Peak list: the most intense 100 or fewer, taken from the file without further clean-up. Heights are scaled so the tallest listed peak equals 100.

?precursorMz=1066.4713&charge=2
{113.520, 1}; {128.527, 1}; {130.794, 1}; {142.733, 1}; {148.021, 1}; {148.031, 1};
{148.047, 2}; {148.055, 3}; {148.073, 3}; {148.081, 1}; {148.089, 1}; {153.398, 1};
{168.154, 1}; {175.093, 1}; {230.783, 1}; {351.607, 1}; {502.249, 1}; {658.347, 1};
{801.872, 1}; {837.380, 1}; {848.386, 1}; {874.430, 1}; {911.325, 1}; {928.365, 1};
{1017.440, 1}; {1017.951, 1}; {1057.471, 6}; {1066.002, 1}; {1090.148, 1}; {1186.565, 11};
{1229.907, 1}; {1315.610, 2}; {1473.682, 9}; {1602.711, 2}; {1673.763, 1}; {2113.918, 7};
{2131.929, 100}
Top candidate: GNEGTAEGTEPSQSERPEEK, 90%
Modified residues: none | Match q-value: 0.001 | Source protein: Lymphocyte-specific protein 1 (Lsp1, P19973) | Protein positions: 101-120 | Peptide ends: one end was not made by the enzyme | Order taken from the database: G1-T5, G8-T9, P11-Q13, S14-E15, P17-K20
Fragment annotation:
502.249,y4
658.347,y5
801.872,y14(2+)
837.380,y15(2+)
874.430,y7
928.365,b10-18
1057.471,precursor-18(2+)
1186.565,y10
1315.610,y11
1473.682,y13
1602.711,y14
1673.763,y15
2131.929,precursor

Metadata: Sample from Mus musculus. Recorded for this sample: material: CD4+ effector T cells; extract: Strep-Tactin affinity purification of PD-1 complexes. Peptides were generated by digestion with trypsin. Acquisition was done on Orbitrap Fusion Lumos. These are deconvoluted peaks, so an ion of higher charge, the precursor included, can appear at its 1+ m/z.